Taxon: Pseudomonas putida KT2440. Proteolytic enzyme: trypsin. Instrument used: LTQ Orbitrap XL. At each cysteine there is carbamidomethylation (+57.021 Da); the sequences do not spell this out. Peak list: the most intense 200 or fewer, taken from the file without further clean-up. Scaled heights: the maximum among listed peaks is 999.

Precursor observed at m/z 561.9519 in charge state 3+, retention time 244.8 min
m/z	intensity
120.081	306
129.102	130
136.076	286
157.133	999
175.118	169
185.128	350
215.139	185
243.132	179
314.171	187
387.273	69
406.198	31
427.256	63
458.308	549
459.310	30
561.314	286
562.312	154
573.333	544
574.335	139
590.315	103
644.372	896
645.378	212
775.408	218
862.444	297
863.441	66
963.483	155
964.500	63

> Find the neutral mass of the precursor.
Computed: 1682.834 Da. Method: (m/z − 1.00728) × 3.

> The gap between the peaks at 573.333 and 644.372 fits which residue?
Observed difference: 71.039. Matching residue: alanine (A). Residue mass: 71.037.

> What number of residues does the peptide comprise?
A total of 15 residues.

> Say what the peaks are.
m/z 175.118: y1
m/z 387.273: y3
m/z 458.308: y4
m/z 573.333: y5
m/z 644.372: y6
m/z 775.408: y7
m/z 862.444: y8
m/z 963.483: y9
m/z 185.128: b2
m/z 314.171: b3
m/z 427.256: b4
m/z 590.315: b5
m/z 157.133: a2
m/z 215.139: int. IE-28
m/z 243.132: int. IE
m/z 406.198: int. ELY
m/z 136.076: immonium Y
m/z 459.310: y4 isotope
m/z 574.335: y5 isotope
m/z 645.378: y6 isotope
m/z 863.441: y8 isotope

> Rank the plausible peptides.
1. AIELYMTSMADAVIR - secure